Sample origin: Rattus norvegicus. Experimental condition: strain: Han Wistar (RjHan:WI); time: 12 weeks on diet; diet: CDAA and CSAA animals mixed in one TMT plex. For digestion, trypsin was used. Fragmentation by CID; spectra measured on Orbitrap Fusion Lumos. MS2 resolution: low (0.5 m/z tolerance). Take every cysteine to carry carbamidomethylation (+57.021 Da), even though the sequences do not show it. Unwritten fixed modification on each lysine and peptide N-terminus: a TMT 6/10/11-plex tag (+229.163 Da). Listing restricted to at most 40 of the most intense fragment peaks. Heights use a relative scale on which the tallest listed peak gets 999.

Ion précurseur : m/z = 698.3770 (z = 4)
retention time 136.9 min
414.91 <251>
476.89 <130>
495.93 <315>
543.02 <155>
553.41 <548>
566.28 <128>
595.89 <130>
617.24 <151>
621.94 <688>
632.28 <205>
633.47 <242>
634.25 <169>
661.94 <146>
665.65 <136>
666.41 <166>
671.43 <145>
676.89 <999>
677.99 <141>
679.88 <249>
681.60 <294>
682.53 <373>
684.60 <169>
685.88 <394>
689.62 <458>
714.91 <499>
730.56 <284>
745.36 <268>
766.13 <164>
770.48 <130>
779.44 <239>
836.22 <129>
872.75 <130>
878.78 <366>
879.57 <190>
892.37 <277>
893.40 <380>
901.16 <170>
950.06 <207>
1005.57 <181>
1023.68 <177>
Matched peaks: y5²⁺ 495.93, y6²⁺ 553.41, b8²⁺ 617.24, y7²⁺ 621.94, b3 632.28, y8²⁺ 714.91, b4 745.36, y9²⁺ 779.44, b5 892.37, y11²⁺ 893.40, b12²⁺ 901.16, y12²⁺ 950.06, b6 1005.57, y13²⁺ 1023.68
Rank 1: CNQIFINNEWHDAVSKK
How sure: 99%
Modifications: only the fixed ones | Formula: C116[13C]12H199N30[15N]3O34S | Monoisotopic mass: 2789.4892 Da | Mass error: -3.7 ppm | Explained intensity: 41% | Bond coverage: 9 of 16 | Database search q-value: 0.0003 | Taxon: Rattus norvegicus | Precursor neutral mass: 2789.479 Da | Cleavage: one end was not made by the enzyme | Order not shown by the fragments: C1-Q3, A13-K17